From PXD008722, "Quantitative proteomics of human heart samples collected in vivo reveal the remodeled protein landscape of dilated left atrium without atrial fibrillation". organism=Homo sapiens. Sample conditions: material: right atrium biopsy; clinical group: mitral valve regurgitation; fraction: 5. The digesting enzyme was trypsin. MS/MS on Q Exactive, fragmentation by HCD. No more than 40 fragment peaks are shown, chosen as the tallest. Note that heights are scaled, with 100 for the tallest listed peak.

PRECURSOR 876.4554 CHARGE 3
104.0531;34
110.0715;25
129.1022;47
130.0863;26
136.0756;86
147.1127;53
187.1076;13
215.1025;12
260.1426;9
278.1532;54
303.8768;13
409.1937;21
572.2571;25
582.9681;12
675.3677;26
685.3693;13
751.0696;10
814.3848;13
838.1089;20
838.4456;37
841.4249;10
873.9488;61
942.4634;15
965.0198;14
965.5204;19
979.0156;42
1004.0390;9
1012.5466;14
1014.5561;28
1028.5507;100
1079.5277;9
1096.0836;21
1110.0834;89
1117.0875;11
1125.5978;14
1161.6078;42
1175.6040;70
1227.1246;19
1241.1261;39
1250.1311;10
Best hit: DVYPEPPRRTPVQPNPIVYMMK (confidence 90%)
Mods: none
Mass error: +1.7 ppm
Intensity explained: 75%
Backbone bonds with an ion: 10 of 21
Protein match: NADH dehydrogenase [ubiquinone] 1 beta subcomplex subunit 10 (NDUFB10, O96000)
Taxon: Homo sapiens
Neutral mass: 2626.344 Da
Order taken from the database: P4-E5, P6-N15, P16-I17
Labelled peaks: 1028.55 (b18++); 1110.08 (b19++); 136.08 (immonium Y); 1175.60 (b20++); 873.95 (b15++); 278.15 (y2); 147.11 (y1); 129.10 (y1-H2O); 979.02 (b17++); 1241.13 (b21++); 838.45 (y21+++ isotope); 104.05 (immonium M); 130.09 (y1-NH3); 572.26 (y4); 409.19 (y3); 838.11 (y21+++); 1012.55 (y17++); 1125.60 (y19++); 187.11 (a2); 215.10 (b2); 1117.09 (y19-NH3++); 1004.04 (y17-NH3++); 260.14 (y2-H2O)